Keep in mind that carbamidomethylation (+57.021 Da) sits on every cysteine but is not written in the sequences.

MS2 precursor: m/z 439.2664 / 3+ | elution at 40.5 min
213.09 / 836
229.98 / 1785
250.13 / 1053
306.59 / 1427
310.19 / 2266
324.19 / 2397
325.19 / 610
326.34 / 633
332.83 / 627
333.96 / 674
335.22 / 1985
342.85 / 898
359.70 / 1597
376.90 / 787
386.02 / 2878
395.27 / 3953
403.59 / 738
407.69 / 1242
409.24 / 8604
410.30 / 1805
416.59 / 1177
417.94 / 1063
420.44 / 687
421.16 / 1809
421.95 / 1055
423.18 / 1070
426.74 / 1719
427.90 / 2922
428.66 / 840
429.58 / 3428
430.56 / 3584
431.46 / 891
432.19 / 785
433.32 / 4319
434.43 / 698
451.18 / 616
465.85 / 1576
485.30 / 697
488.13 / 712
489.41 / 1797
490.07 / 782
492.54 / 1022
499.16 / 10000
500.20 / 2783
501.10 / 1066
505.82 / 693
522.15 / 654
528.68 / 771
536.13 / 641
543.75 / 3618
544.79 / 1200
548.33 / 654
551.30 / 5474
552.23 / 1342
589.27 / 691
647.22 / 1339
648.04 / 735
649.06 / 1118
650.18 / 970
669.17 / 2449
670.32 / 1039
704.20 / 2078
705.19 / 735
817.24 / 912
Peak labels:
499.16 y4
409.24 b8++
551.30 y10++
395.27 b11+++
543.75 b10++
386.02 y3
500.20 y4 13C
669.17 y6
324.19 b6++
704.20 b7
335.22 y6++
229.98 y2
465.85 b9++
306.59 y5++
647.22 b6
250.13 y4++
670.32 y6 13C
817.24 b8
648.04 b6 13C
705.19 b7 13C
333.96 b3-H2O
451.18 b4
Best candidate: ITHVPVGILRPN, probability 0.99
Modified residues: none | Chemical formula: C60H102N18O15 | Mass error: +0.1 ppm | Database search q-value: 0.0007 | Observed mass: 1314.777 Da | Cleavage: one end was not made by the enzyme | Order not shown by the fragments: I1-T2, H3-V4, P5-V6

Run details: Untargeted LC-MS runs of samples labelled Opuntia (prickly pear cactus), in two groups coded E and EndoR that were acquired on different occasions. Peptides were produced with trypsin as the protease. Precursor fragmentation: CID. Fragment masses are of low resolution, good to about 0.5 m/z.